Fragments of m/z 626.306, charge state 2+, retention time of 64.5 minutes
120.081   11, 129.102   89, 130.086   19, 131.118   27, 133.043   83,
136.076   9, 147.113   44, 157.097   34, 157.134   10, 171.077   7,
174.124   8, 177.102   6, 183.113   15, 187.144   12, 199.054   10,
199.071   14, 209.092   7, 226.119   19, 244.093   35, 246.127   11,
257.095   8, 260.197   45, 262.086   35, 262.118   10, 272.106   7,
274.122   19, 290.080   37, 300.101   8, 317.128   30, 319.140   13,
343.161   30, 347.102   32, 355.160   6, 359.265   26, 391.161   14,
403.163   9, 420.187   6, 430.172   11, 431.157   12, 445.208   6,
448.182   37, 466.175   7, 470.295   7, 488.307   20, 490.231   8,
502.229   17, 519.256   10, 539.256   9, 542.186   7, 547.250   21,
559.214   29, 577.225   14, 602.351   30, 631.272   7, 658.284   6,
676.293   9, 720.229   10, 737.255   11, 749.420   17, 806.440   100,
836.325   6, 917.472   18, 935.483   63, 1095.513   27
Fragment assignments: y1 +K (147.113) | y2 +L (260.197) | y3 +V (359.265) | y4 +E (488.307) | y5 +N (602.351) | y6 +F (749.420) | y7 +G (806.440) | y8 +E (935.483) | y9 +C[Carbamidomethyl] (1095.513) | b1 +[Carbamyl]-L (157.097) | b2 +C[Carbamidomethyl] (317.128) | y1-NH3 (130.086) | y4-H2O (470.295) | y8-H2O (917.472) | y9-H2O++ (539.256) | a1 (129.102) | int. NE (244.093) | int. C[Carbamidomethyl]E-CO (262.086) | int. FN (262.118) | int. C[Carbamidomethyl]E (290.080) | int. GFN (319.140) | int. NEV (343.161) | int. C[Carbamidomethyl]EG (347.102) | int. FNE (391.161) | int. EGFN (448.182) | int. FNEV (490.231) | imm(F) (120.081) | imm(C(cam)) (133.043)
Candidate: [Carbamyl]-LC[Carbamidomethyl]EGFNEVLK (confident, 99%)
Chemical formula: C54H86N14O18S; Calculated monoisotopic mass: 1250.5965 Da; Share of listed intensity explained: 70%; Bond coverage: 9 of 9; Observed mass: 1250.597 Da; Residues the ladder does not order: none

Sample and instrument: The origin of the sample is Homo sapiens. Recorded for this sample: clinical group: histologically normal; time: adult; material: CD4+ T cells; extract: basic reversed-phase peptide fractionation; method: basic reversed-phase fractionation, LTQ Orbitrap Elite; fraction: 08. Proteins were subjected to digestion with trypsin. These are HCD spectra.